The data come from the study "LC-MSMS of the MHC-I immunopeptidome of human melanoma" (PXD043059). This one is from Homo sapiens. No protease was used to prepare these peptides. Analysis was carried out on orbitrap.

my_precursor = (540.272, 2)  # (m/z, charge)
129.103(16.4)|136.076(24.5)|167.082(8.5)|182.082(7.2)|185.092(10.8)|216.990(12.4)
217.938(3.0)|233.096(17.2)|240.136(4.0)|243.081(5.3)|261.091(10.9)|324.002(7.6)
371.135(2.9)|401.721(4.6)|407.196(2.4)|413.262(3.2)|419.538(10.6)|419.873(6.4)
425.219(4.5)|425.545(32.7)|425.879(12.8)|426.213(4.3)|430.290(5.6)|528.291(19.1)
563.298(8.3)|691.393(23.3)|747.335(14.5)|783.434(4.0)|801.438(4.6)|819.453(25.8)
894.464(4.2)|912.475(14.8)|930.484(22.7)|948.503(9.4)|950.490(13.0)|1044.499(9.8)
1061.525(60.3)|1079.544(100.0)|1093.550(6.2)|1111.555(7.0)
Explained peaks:
mz,ion
407.196,y3 +KEM
563.298,y4 +R
691.393,y5 +K
819.453,y6 +Q
950.490,y7 +M
261.091,b2 +EM
801.438,b6
930.484,b7 +E
401.721,y6-NH3²⁺
243.081,b2-H2O
371.135,b3-H2O
783.434,b6-H2O
912.475,b7-H2O
233.096,a2
413.262,QKR internal
Peptide call: EMQKRKEM
How sure: 99%
Molecular formula: C43H78N14O14S2 | Monoisotopic mass: 1078.5263 Da | Matched intensity: 29% | Bond coverage: 7 of 7 | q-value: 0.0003 | Organism: Homo sapiens | Measured neutral mass: 1078.529 Da